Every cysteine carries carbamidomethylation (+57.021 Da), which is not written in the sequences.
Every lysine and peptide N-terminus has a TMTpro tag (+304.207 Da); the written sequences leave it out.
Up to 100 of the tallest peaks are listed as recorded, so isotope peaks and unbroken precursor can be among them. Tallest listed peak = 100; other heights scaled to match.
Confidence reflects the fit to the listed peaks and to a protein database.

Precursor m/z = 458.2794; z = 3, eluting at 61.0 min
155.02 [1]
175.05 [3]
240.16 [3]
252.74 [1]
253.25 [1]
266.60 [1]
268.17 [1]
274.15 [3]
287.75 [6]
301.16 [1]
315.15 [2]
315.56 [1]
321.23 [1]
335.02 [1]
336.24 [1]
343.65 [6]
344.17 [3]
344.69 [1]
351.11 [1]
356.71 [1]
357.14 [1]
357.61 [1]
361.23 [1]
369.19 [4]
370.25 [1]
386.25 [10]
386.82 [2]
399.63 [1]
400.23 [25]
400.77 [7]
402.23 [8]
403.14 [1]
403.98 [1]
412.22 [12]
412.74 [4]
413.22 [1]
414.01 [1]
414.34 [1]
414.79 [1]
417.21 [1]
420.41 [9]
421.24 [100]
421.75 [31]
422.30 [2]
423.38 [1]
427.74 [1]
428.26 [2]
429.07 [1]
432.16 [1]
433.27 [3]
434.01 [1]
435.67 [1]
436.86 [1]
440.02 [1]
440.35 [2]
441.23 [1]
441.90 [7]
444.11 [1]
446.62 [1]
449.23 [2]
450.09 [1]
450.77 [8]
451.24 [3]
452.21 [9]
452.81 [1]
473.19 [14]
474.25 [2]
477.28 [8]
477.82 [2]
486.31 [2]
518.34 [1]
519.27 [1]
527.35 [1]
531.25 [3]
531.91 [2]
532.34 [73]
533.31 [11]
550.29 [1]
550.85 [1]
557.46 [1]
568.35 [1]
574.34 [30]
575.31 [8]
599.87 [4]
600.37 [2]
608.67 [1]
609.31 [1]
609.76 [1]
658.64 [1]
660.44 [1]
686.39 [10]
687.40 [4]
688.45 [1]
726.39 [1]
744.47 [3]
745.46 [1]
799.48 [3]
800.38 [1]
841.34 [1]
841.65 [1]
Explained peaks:
ion	m/z
y1 +R	175.05
y2 +V	274.15
y3 +Q	402.23
y4 +A	473.19
y5 +T	574.34
y5²⁺	287.75
y7 +GI	744.47
y8²⁺ +P	421.24
b2 +AG	433.27
b3 +V	532.34
b5 +PG	686.39
b5²⁺	343.65
b6 +I	799.48
b6²⁺	400.23
b7²⁺ +T	450.77
b8²⁺ +A	486.31
b10²⁺ +QV	599.87
y8-H2O²⁺	412.22
b7-H2O²⁺	441.90
b8-H2O²⁺	477.28
p-H2O³⁺	452.21
y3 iso1	403.14
y4 iso1	474.25
b3 iso1	533.31
y5 iso1	575.31
y7 iso1	745.46
b6 iso1	800.38
Candidate: AGVPGITAQVR (99%)
PTMs: only the fixed ones; Elemental formula: C54[13C]7H106N16[15N]2O17; Calculated monoisotopic mass: 1371.8159 Da; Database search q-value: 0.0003; Species: Streptomyces formicae; Order taken from the database: A1-G2

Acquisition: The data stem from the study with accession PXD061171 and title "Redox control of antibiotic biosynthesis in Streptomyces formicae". Source organism: Streptomyces formicae. Recorded for this sample: material: whole-cell biomass; medium: SFM agar; time: 5 days growth. Protein cleavage by trypsin. Peptides were fragmented with CID and the spectra were recorded on Orbitrap Eclipse. Expect fragment mass errors of up to 0.5 m/z.